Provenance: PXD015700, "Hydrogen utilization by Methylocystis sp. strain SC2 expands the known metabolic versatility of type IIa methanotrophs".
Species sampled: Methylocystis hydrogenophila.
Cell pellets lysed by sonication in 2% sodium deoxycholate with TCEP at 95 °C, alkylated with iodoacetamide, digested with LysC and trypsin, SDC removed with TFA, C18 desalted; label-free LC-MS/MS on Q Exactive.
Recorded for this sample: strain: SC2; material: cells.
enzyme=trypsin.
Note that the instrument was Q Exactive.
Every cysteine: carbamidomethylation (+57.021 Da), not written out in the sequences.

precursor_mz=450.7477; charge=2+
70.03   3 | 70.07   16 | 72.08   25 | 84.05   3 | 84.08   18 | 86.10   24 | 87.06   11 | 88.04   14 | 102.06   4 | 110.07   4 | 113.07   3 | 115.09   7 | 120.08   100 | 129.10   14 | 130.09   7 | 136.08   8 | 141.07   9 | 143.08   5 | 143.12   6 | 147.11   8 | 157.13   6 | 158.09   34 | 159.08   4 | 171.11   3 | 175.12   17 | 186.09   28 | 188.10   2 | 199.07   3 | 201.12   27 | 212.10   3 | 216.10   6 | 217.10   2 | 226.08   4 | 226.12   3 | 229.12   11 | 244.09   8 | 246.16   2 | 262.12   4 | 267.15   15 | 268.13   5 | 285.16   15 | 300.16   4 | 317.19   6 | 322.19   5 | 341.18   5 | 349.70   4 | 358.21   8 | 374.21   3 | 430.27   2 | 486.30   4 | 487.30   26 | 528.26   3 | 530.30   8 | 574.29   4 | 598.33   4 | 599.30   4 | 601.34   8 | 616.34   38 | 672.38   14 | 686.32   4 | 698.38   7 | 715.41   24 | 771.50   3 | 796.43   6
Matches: {"NAVEGIAAR": "99%"}
Modifications: none; Formula: C37H65N13O13; Theoretical neutral mass: 899.4825 Da; Bonds covered: 7 of 8; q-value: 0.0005; Observed mass: 899.481 Da; Order not fixed by the main ion series: N1-A2
Ion assignments:
72.08 → immonium V
84.05 → immonium E-H2O
86.10 → immonium L/I
87.06 → a1
102.06 → immonium E
115.09 → internal AA-CO
143.08 → internal AA
143.12 → internal AV-CO
158.09 → a2
171.11 → internal AV
175.12 → y1
186.09 → b2
201.12 → internal VE-CO
229.12 → internal VE
246.16 → y2
267.15 → b3-H2O
268.13 → b3-NH3
285.16 → b3
300.16 → y6-NH3^2
317.19 → y3
349.70 → y7-NH3^2
358.21 → y7^2
430.27 → y4
487.30 → y5
598.33 → y6-H2O
616.34 → y6
698.38 → y7-NH3
715.41 → y7